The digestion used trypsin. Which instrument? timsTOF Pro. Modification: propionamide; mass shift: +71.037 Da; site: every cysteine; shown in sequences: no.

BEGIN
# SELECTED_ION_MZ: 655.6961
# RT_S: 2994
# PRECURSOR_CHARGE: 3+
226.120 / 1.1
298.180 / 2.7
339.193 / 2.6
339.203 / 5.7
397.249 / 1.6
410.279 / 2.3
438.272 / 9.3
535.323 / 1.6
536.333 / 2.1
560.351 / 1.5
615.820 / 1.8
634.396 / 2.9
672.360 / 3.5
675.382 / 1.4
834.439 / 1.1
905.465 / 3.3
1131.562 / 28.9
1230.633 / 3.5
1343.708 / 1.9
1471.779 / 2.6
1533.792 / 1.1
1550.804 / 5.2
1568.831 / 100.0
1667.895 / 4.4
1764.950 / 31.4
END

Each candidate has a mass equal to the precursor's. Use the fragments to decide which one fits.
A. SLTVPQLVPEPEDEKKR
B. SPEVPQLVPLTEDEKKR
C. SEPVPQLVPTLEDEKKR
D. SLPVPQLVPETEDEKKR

Select D (SLPVPQLVPETEDEKKR).

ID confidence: very strong, 99%
What each peak is: 226.120 internal PQ, 298.180 b3, 339.203 internal PQL, 397.249 b4, 438.272 internal VPQL, 535.323 internal PVPQL, 560.351 y4, 615.820 y10 2+, 634.396 internal PVPQLV, 672.360 y11 2+, 675.382 y5, 834.439 y14 2+, 905.465 y7, 1131.562 y9, 1230.633 y10, 1343.708 y11, 1471.779 y12, 1550.804 y13-H2O, 1568.831 y13, 1667.895 y14, 1764.950 y15